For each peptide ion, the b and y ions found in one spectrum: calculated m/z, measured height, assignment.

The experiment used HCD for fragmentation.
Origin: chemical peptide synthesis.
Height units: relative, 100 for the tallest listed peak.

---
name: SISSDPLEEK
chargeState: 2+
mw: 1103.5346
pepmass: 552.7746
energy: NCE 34
ms2:
  615.335: 100  # y5
  904.426: 95  # y8
  201.123: 39  # b2
  405.198: 11  # y3
  817.394: 11  # y7
  276.155: 10  # y2
  730.362: 10  # y6
  147.113: 6  # y1
  288.155: 4  # b3
  518.282: 4  # y4

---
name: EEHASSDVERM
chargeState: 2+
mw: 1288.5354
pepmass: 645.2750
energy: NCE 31
ms2:
  516.232: 100  # y9^2
  823.361: 63  # y7
  894.399: 57  # y8
  396.151: 37  # b3
  736.329: 16  # y6
  467.188: 15  # b4
  534.270: 15  # y4
  570.749: 12  # b10^2
  580.754: 9  # y10^2
  649.297: 7  # y5
  1031.458: 7  # y9
  306.159: 6  # y2
  554.221: 4  # b5
  435.202: 3  # y3
  756.279: 3  # b7
  259.092: 1  # b2
  855.348: 1  # b8

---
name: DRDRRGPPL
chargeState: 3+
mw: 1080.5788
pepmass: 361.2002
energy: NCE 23
ms2:
  348.219: 100  # y6^2
  387.162: 45  # b3
  326.207: 24  # y3
  229.155: 18  # y2
  378.697: 18  # b6^2
  350.186: 10  # b5^2
  405.733: 8  # y7^2
  475.749: 7  # b8^2
  272.135: 6  # b2
  427.223: 4  # b7^2
  383.229: 3  # y4
  543.263: 3  # b4

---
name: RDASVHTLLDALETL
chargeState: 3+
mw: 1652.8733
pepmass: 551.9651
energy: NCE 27
ms2:
  590.309: 100  # b11^2
  711.373: 57  # b13^2
  233.150: 45  # y2
  554.791: 41  # b10^2
  646.852: 35  # b12^2
  132.102: 17  # y1
  497.277: 9  # b9^2
  761.897: 9  # b14^2
  440.735: 8  # b8^2
  384.193: 7  # b7^2
  529.273: 5  # b5
  666.332: 4  # b6
  333.670: 3  # b6^2
  362.192: 2  # y3
  767.379: 2  # b7
  880.464: 2  # b8
  993.548: 1  # b9

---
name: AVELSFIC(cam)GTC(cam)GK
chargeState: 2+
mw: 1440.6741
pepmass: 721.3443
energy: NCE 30
ms2:
  1029.449: 100  # y9
  682.265: 73  # y6
  171.113: 65  # b2
  795.349: 61  # y7
  300.155: 59  # b3
  942.417: 52  # y8
  1142.533: 33  # y10
  522.234: 32  # y5
  364.165: 24  # y3
  1271.576: 23  # y11
  465.213: 12  # y4
  413.239: 9  # b4
  204.134: 8  # y2
  147.113: 7  # y1
  500.271: 2  # b5

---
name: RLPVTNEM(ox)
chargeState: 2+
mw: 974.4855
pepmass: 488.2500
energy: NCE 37
ms2:
  166.053: 100  # y1
  466.314: 40  # b4
  681.404: 34  # b6
  270.192: 29  # b2
  810.447: 18  # b7
  567.361: 14  # b5
  295.096: 9  # y2
  367.245: 3  # b3

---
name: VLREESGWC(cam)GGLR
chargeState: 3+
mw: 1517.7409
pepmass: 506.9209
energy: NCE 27
ms2:
  562.277: 100  # y5
  402.246: 79  # y4
  771.400: 51  # b7
  957.479: 25  # b8
  281.642: 22  # y5^2
  479.243: 15  # b8^2
  653.802: 14  # y11^2
  710.344: 11  # y12^2
  714.378: 10  # b6
  374.682: 9  # y6^2
  627.346: 8  # b5
  748.356: 8  # y6
  345.224: 7  # y3
  175.119: 6  # y1
  559.258: 6  # b9^2
  805.377: 4  # y7
  369.261: 3  # b3
  213.160: 2  # b2
  892.409: 2  # y8
  288.203: 1  # y2
  386.203: 1  # b7^2
  587.769: 1  # b10^2

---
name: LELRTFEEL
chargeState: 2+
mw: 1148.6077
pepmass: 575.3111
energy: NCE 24
ms2:
  243.134: 100  # b2
  889.478: 95  # b7
  509.764: 83  # b8^2
  1018.520: 81  # b8
  907.488: 55  # y7
  132.102: 37  # y1
  760.435: 24  # b6
  445.243: 22  # b7^2
  261.145: 18  # y2
  1036.531: 14  # y8
  512.319: 11  # b4
  794.404: 10  # y6
  390.187: 6  # y3
  613.367: 6  # b5
  356.218: 3  # b3
  638.303: 3  # y5
  518.769: 2  # y8^2
  537.255: 2  # y4
  380.721: 1  # b6^2

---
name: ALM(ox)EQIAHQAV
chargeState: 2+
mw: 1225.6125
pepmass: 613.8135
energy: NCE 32
ms2:
  454.241: 100  # y4
  185.128: 92  # b2
  525.278: 77  # y5
  895.463: 70  # y8
  332.164: 62  # b3
  1042.499: 52  # y9
  638.362: 49  # y6
  766.421: 31  # y7
  589.265: 29  # b5
  317.182: 27  # y3
  118.086: 23  # y1
  461.206: 20  # b4
  578.295: 20  # y10^2
  519.755: 17  # b9^2
  189.123: 13  # y2
  521.753: 11  # y9^2
  910.445: 10  # b8
  702.349: 8  # b6
  773.386: 8  # b7
  1038.504: 6  # b9
  1109.541: 6  # b10
  455.726: 5  # b8^2